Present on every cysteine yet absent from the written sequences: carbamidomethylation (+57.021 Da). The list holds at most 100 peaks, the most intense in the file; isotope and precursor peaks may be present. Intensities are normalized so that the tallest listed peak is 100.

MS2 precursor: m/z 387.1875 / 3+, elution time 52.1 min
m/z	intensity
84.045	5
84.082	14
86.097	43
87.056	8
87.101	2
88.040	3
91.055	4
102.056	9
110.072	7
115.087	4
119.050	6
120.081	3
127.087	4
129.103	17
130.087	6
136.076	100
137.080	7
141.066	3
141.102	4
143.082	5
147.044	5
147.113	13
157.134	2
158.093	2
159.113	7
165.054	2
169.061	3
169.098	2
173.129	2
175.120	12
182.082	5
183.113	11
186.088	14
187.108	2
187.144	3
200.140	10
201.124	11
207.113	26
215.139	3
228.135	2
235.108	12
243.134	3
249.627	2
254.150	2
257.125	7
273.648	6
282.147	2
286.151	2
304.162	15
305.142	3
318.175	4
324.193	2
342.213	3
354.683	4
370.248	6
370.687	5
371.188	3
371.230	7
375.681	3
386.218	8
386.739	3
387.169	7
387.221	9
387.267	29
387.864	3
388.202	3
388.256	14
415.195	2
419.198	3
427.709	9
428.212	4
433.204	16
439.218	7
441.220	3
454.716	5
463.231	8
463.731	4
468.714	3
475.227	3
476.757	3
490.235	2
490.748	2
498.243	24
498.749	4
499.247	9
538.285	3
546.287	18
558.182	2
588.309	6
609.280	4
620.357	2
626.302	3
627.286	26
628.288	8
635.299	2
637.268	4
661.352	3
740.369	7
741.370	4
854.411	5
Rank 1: YAANIEGHER
How sure: 0.99
Next best: none
Modified residues: none
Monoisotopic mass: 1158.5418 Da
Precursor mass error: -1.0 ppm
Share of listed intensity explained: 57%
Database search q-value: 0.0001
Protein: 5'-3' exoribonuclease 1 (XRN1, P22147)
Observed mass: 1158.541 Da
Order taken from the database: Y1-A2
Explained peaks:
E-H2O immonium	84.045
L/I immonium	86.097
N immonium	87.056
L/I immonium isotope	87.101
E immonium	102.056
H immonium	110.072
AA-CO internal	115.087
Y immonium	136.076
Y immonium isotope	137.080
AA internal	143.082
y1-NH3	158.093
y1	175.120
AN internal	186.088
NI-CO internal	200.140
a2	207.113
IE-CO internal	215.139
NI internal	228.135
b2	235.108
IE internal	243.134
y4^2	249.627
AAN internal	257.125
y2-H2O	286.151
y2	304.162
y5-H2O^2	305.142
y6^2	370.687
y6^2 isotope	371.188
y7-NH3^2	419.198
y7^2	427.709
ANIE internal	428.212
y3	441.220
y8-NH3^2	454.716
y8^2	463.231
y8^2 isotope	463.731
y9-NH3^2	490.235
y4	498.243
y4 isotope	499.247
y5-H2O	609.280
y5	627.286
y5 isotope	628.288
y6	740.369
y6 isotope	741.370
y7	854.411

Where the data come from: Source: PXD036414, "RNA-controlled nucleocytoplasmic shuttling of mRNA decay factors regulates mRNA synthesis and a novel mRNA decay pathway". The sample is from Saccharomyces cerevisiae. Experimental condition: treatment: anti-FLAG pull-down (bait Xrn1-FLAG); extract: SDS-PAGE in-gel tryptic digest. Peptides were produced with trypsin as the protease. Instrument and fragmentation method: Q Exactive, HCD.